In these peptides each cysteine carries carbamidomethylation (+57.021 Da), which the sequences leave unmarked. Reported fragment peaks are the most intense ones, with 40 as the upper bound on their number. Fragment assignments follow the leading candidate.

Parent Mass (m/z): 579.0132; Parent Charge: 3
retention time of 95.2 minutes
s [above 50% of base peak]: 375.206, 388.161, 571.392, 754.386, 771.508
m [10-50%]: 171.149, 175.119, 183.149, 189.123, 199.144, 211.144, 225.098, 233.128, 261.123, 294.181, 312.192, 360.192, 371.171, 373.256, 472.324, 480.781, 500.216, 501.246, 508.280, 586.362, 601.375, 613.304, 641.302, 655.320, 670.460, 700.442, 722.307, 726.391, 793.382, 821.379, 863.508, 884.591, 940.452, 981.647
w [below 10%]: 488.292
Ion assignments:
175.119 → y1
373.256 → y3
472.324 → y4
571.392 → y5
670.460 → y6
771.508 → y7
884.591 → y8
981.647 → y9
225.098 → b2
388.161 → b3
501.246 → b4
655.320 → b6
754.386 → b7
726.391 → a7
171.149 → int(VV-CO)
183.149 → int(IP-CO)
199.144 → int(VV)
211.144 → int(IP)
294.181 → int(PLT-H2O)
312.192 → int(PLT)
Best candidate: SHYIPGVPLTVVVVVR
ID confidence: 0.99
Modified residues: none
Theoretical neutral mass: 1734.0192 Da
Mass error: -0.8 ppm
Matched intensity: 66%
Cleavages seen: 12 of 15
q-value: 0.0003
Neutral mass: 1734.018 Da
Order not fixed by the main ion series: S1-H2, P5-G6

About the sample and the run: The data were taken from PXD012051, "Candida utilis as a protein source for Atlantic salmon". organism=Salmo salar. Conditions of this sample: material: blood plasma. The digest was prepared with trypsin. Acquisition instrument: Q Exactive.